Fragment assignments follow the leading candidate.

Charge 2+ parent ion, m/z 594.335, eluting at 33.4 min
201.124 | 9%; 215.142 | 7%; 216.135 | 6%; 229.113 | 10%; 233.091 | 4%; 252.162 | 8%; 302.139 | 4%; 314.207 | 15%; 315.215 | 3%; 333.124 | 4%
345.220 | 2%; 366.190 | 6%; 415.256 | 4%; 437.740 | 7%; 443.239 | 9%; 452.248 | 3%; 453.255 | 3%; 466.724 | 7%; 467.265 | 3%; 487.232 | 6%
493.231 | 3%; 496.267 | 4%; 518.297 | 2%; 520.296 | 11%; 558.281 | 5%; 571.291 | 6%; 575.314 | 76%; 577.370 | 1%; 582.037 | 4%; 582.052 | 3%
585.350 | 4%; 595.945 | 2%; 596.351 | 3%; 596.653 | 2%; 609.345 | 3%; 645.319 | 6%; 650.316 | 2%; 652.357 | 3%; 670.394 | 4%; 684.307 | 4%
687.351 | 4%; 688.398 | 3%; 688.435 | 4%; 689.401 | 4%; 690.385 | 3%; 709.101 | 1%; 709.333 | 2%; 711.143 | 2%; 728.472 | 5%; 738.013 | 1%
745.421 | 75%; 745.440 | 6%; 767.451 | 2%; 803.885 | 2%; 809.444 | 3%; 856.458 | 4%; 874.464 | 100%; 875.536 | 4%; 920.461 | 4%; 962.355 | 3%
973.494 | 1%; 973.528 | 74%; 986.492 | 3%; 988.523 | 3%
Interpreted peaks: 518.297 is y4; 575.314 is y5; 688.398 is y6; 745.421 is y7; 874.464 is y8; 437.740 is y8^2+; 973.528 is y9; 215.142 is b2; 314.207 is b3; 558.281 is y5-NH3; 670.394 is y6-H2O; 856.458 is y8-H2O; 652.357 is b7-H2O
Top hit: TLVEGIGETIR
Match confidence: confident, 99%
Also possible: nothing close
Modified residues: none
Molecular formula: C51H90N14O18
Share of listed intensity explained: 65%
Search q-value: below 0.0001
Protein: Aldehyde dehydrogenase family protein (BruAb1_0205, Q57FH0)
Species: Brucella abortus
Precursor neutral mass: 1186.655 Da
Order taken from the database: T1-L2, E8-R11

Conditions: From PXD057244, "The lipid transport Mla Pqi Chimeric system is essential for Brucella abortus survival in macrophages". Organism(s): Brucella abortus. Sample conditions: material: cell lysate; extract: Strep-tag affinity pull-down of MpcA (MagStrep XT beads). Peptides were produced with trypsin as the protease. Data were collected on timsTOF Pro.